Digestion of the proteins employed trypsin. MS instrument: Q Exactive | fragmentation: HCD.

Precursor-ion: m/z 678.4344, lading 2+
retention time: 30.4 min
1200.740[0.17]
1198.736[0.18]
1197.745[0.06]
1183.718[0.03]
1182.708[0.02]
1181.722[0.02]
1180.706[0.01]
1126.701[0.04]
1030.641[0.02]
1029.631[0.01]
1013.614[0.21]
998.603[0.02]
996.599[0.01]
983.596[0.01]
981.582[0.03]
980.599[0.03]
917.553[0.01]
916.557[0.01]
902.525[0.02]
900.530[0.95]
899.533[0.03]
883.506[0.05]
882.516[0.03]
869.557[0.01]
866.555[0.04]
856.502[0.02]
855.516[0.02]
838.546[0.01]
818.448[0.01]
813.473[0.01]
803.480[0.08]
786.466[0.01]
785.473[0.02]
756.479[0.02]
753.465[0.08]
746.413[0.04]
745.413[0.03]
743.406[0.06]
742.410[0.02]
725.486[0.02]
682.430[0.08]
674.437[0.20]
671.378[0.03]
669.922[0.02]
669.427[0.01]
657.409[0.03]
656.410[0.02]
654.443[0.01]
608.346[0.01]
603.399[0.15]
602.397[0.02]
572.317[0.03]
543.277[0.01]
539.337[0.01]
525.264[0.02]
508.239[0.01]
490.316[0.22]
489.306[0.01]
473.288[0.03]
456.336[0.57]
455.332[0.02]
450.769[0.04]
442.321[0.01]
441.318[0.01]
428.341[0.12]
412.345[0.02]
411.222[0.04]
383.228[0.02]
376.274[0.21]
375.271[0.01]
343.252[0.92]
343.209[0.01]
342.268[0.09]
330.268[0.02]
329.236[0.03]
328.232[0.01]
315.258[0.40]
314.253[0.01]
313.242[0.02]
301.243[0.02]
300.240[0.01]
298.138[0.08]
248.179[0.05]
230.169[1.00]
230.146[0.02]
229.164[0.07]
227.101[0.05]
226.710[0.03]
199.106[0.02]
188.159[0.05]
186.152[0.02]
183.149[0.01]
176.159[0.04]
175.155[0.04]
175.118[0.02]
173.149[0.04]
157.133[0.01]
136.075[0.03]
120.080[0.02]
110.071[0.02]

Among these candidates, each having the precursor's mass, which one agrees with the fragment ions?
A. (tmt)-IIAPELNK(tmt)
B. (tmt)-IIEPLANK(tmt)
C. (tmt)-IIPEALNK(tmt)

C; (tmt)-IIPEALNK(tmt). Ion types: b and y; matched: 11 for A, 11 for B and 14 for C.

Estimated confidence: confident, 99%
Peak identities: int PE-CO 199.106, int PE 227.101, whole tag 230.169, int PEA 298.138, a1 315.258, b1 343.252, y1 376.274, int IPEA 411.222, a2 428.341, y6^2+ 450.769, b2 456.336, y2-NH3 473.288, y2 490.316, int PEALN 525.264, y3 603.399, a4 654.443, y4-NH3 657.409, parent-H2O^2+ 669.427, parent-NH3^2+ 669.922, y4 674.437, b4 682.430, b5 753.465, y5-H2O 785.473, y5-H2O iso1 786.466, y5 803.480, a6 838.546, b6 866.555, y6-H2O 882.516, y6-NH3 883.506, y6 900.530, b7 980.599, y7 1013.614